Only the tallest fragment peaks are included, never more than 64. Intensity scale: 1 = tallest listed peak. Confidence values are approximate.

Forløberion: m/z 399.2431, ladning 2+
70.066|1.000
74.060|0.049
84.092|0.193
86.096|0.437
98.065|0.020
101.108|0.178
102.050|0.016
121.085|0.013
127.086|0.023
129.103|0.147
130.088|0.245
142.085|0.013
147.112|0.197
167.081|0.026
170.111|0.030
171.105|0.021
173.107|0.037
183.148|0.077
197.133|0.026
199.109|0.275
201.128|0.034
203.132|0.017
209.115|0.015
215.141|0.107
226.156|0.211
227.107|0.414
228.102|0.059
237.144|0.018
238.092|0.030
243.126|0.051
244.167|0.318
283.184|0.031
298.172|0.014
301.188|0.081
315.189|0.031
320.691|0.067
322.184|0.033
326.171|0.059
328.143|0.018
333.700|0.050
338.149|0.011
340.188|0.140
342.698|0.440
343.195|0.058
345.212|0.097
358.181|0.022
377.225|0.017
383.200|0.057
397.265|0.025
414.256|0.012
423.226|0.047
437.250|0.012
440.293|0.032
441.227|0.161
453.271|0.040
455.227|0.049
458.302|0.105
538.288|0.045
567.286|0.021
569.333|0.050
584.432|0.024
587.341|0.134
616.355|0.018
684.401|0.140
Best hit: IPEITPK
P(correct): 99%
Lower-ranked matches: nothing close
Molecular formula: C37H64N8O11
Calculated mass: 796.4695 Da
Intensity explained: 78%
Bonds covered: 6 of 6
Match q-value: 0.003
Peptide ends: one end was not made by the enzyme
Peak identities: {"imm P": 70.066, "imm T": 74.060, "imm L/I": 86.096, "imm K": 101.108, "y_1-H2O": 129.103, "y_1-NH3": 130.088, "y_1": 147.112, "a_2": 183.148, "int(IT-H2O)": 197.133, "int(TP)": 199.109, "int(IT)": 215.141, "y_2-H2O": 226.156, "int(PE)": 227.107, "y_2": 244.167, "b_3-H2O": 322.184, "y_6-H2O^2": 333.700, "b_3": 340.188, "y_6^2": 342.698, "y_6^2 13C": 343.195, "y_3": 345.212, "y_4-H2O": 440.293, "b_4": 453.271, "y_4": 458.302, "int(PEITP)": 538.288, "y_5-H2O": 569.333, "y_5": 587.341, "y_6": 684.401}

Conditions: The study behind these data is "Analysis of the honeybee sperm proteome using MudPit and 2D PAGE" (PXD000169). This sample is of Apis mellifera origin. The study catalogues the proteins of honeybee sperm. Sperm was separated from seminal fluid of pooled ejaculates from sexually mature males and analysed by 2D PAGE with LC-MS of spots and by gel-free MudPIT. Semen from mature males pooled, sperm pelleted by repeated centrifugation in Hayes solution; trypsin digestion; MudPIT: strong cation exchange then C18 reverse-phase HPLC on Agilent QTOF; 2D PAGE spots on C18 with Agilent ion trap. Sample conditions: material: sperm; time: adult male, 2-3 weeks after emergence; method: MudPIT, strong cation exchange then C18, Agilent QTOF. Digestion: trypsin.